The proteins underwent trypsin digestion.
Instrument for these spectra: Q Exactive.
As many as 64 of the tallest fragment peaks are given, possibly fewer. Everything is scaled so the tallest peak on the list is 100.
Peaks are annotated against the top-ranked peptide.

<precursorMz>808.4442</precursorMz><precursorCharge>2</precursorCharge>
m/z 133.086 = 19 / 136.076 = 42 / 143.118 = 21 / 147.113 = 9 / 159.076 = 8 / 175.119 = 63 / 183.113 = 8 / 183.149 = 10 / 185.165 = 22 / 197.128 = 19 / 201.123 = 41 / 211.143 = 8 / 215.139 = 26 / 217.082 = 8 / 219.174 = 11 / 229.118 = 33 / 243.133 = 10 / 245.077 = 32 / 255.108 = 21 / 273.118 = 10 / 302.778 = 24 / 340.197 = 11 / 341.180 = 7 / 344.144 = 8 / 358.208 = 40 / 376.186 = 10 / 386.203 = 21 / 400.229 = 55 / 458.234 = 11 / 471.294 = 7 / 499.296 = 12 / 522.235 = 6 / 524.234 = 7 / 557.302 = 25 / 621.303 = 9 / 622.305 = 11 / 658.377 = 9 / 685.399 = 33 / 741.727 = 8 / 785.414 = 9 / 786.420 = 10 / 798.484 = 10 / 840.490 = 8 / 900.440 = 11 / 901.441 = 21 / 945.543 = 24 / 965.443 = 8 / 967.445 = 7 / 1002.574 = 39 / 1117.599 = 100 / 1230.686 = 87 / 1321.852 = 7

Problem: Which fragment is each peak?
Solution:
y1 +R: 175.119
y4 +PGA: 400.229
y7 +SVV: 685.399
y8 +L: 798.484
y9 +F: 945.543
y10 +G: 1002.574
y12 +LD: 1230.686
b4: 273.118
b5 +I: 386.203
b12: 1117.599
b4-H2O: 255.108
a5: 358.208
int. LS-H2O: 183.113
int. VP: 197.128
int. LS: 201.123
int. LD: 229.118

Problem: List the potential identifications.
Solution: AGSGILDGFLSVVPGAR (prob. 0.99)

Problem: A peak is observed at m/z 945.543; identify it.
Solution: m/z 945.543 is due to y9, that is, the last 9 residues (FLSVVPGAR), charge 1+.

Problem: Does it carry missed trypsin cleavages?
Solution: Zero missed sites.

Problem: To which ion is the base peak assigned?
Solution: The peak at m/z 1117.599 is b12: the first 12 residues (AGSGILDGFLSV), charge 1+.

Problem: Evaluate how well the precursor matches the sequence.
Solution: The deviation from the calculated m/z of 808.4438 is +0.6 ppm.